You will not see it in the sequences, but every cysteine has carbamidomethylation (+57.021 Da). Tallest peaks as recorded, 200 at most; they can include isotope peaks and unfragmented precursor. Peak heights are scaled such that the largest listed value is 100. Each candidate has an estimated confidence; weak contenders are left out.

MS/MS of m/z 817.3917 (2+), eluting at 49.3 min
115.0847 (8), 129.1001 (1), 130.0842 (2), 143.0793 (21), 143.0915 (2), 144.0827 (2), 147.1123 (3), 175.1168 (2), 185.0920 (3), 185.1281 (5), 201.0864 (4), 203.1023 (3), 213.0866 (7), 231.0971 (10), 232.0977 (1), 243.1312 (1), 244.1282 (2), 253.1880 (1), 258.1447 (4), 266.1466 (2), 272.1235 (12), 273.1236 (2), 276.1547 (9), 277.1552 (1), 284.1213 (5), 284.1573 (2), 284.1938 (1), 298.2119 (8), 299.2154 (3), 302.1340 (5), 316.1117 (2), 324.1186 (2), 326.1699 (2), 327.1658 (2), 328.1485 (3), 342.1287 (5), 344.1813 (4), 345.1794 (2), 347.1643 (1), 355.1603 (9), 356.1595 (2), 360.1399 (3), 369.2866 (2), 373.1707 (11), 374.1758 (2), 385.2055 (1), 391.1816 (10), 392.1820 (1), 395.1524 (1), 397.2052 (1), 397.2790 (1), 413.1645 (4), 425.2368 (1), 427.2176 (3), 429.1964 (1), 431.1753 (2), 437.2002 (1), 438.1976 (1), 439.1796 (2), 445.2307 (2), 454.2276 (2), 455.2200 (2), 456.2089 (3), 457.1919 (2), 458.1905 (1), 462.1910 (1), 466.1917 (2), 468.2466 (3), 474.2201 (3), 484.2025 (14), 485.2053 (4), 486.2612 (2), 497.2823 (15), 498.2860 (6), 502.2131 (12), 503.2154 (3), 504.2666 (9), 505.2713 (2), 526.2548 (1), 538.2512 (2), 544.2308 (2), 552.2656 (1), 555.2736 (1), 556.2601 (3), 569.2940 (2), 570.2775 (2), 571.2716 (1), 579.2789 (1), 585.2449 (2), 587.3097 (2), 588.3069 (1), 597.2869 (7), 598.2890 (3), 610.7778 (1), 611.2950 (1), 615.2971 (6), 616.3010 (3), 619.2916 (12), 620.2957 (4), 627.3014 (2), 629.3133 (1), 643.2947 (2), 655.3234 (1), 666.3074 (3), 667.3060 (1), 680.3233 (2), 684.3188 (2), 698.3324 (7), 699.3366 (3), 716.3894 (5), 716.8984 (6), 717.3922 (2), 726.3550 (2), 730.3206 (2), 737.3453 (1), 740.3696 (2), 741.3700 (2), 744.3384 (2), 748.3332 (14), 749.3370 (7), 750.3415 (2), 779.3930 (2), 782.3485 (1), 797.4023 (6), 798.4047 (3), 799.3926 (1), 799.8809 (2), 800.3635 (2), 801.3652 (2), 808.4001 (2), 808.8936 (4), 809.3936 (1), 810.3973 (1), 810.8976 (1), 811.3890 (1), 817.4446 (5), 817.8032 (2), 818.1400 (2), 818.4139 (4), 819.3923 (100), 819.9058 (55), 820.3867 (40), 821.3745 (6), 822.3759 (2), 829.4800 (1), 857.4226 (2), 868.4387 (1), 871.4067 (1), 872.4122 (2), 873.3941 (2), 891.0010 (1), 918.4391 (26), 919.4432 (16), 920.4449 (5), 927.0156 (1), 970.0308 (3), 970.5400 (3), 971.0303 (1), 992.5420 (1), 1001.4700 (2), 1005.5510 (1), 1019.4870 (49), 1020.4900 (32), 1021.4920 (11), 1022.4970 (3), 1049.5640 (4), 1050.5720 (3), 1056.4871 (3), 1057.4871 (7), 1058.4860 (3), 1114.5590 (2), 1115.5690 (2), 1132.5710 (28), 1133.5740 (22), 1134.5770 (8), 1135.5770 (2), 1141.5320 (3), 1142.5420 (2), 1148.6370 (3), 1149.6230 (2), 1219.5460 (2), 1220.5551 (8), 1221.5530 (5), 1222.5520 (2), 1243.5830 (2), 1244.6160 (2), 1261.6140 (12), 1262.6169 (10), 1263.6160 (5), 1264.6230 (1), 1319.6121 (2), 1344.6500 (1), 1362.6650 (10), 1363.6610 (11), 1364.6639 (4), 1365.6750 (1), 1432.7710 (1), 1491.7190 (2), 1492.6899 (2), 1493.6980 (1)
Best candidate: AAETELTVAEDLDEK
Assignment confidence: secure, 99%
Mods: none
Formula: C68H112N16O30
Calculated monoisotopic mass: 1632.7730 Da
Explained intensity: 53%
Backbone bonds with an ion: 12 of 14
Protein: Ssl0467 protein (ssl0467, P73875)
Neutral mass: 1632.769 Da
Residues the ladder does not order: V8-A9
What each peak is: 115.08 = a2 | 130.08 = y1-NH3 | 143.08 = b2 | 144.08 = b2 iso1 | 147.11 = y1 | 201.09 = int AE | 203.10 = int ET-CO | 213.09 = int ET-H2O | 231.10 = int ET | 232.10 = int ET iso1 | 243.13 = int EL | 244.13 = a3 | 258.14 = y2-H2O | 272.12 = b3 | 276.15 = y2 | 277.16 = y2 iso1 | 284.12 = int AET-H2O | 302.13 = int AET | 316.11 = int AED | 326.17 = int TEL-H2O | 342.13 = int ETE-H2O | 344.18 = int TEL | 355.16 = b4-H2O | 360.14 = int ETE | 373.17 = b4 | 374.18 = b4 iso1 | 391.18 = y3 | 392.18 = y3 iso1 | 429.20 = int AEDL | 431.18 = int AETE | 445.23 = int TELT | 474.22 = a5 | 484.20 = b5-H2O | 485.21 = b5-H2O iso1 | 502.21 = b5 | 503.22 = b5 iso1 | 504.27 = y4 | 505.27 = y4 iso1 | 597.29 = b6-H2O | 598.29 = b6-H2O iso1 | 615.30 = b6 | 616.30 = b6 iso1 | 619.29 = y5 | 620.30 = y5 iso1 | 698.33 = b7-H2O | 699.34 = b7-H2O iso1 | 730.32 = y6-H2O | 737.35 = y13-H2O^2 | 748.33 = y6 | 749.34 = y6 iso1 | 750.34 = y6 iso2 | 797.40 = b8-H2O | 798.40 = b8-H2O iso1 | 868.44 = b9-H2O | 918.44 = y8 | 919.44 = y8 iso1 | 920.44 = y8 iso2 | 1001.47 = y9-H2O | 1019.49 = y9 | 1020.49 = y9 iso1 | 1021.49 = y9 iso2 | 1022.50 = y9 iso3 | 1114.56 = y10-H2O | 1115.57 = y10-H2O iso1 | 1132.57 = y10 | 1133.57 = y10 iso1 | 1134.58 = y10 iso2 | 1135.58 = y10 iso3 | 1261.61 = y11 | 1262.62 = y11 iso1 | 1263.62 = y11 iso2 | 1264.62 = y11 iso3 | 1344.65 = y12-H2O | 1362.67 = y12 | 1363.66 = y12 iso1 | 1364.66 = y12 iso2 | 1365.68 = y12 iso3

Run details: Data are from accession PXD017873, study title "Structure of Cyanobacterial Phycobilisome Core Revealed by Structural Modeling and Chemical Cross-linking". Species: Synechocystis sp. PCC 6803 substr. GT-S. Experimental condition: treatment: BS3 chemical cross-linking. Digestion: trypsin. Data acquired on Q Exactive HF.